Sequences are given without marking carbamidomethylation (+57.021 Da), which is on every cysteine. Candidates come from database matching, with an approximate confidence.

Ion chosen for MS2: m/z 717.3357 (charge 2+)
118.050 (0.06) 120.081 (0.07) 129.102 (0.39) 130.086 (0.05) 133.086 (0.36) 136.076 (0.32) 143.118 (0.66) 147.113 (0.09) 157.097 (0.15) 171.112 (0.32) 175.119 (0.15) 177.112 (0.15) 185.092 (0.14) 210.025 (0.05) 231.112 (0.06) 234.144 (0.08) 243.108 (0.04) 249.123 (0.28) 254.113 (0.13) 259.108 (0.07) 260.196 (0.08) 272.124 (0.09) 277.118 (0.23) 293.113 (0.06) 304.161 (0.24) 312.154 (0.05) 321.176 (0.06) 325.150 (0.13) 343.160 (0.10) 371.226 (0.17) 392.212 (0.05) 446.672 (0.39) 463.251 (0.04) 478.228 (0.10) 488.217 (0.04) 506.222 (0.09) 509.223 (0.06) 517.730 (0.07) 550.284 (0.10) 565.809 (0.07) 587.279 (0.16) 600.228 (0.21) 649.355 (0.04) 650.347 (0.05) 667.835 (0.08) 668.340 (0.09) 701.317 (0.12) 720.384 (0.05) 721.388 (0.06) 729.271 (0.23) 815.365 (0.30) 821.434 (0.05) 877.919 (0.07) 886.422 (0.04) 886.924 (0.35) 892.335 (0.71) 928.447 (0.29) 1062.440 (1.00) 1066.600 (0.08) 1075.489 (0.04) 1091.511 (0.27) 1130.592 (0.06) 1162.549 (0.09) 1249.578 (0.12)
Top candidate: SPSAYLNNPADER 99%
Modified residues: none
Calculated mass: 1432.6583 Da
Precursor error: -1.0 ppm
Matched intensity: 29%
Bonds covered: 9 of 12
Protein's organism: Marchantia polymorpha
Order not shown by the fragments: S1-P2, P9-D11
Assignments:
mz,ion
175.12,y1
304.16,y2
587.28,y5
701.32,y6
815.37,y7
928.45,y8
1091.51,y9
1162.55,y10
1249.58,y11
185.09,b2
272.12,b3
343.16,b4
506.22,b5
254.11,b3-H2O
325.15,b4-H2O
488.22,b5-H2O
157.10,a2
478.23,a5
136.08,immonium Y

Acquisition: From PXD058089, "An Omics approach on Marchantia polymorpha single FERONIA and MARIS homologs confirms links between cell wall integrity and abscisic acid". Organism: Marchantia polymorpha. The sample: run type: fraction series; material: thallus with rhizoids; pooled conditions: Tak-1, Tak-2, Mpfer-1, Mpmri-1; extract: strong cation exchange fractionation; fraction: SCX fraction 6. For digestion, trypsin was used. Precursors were fragmented using HCD; instrument: Q Exactive Plus.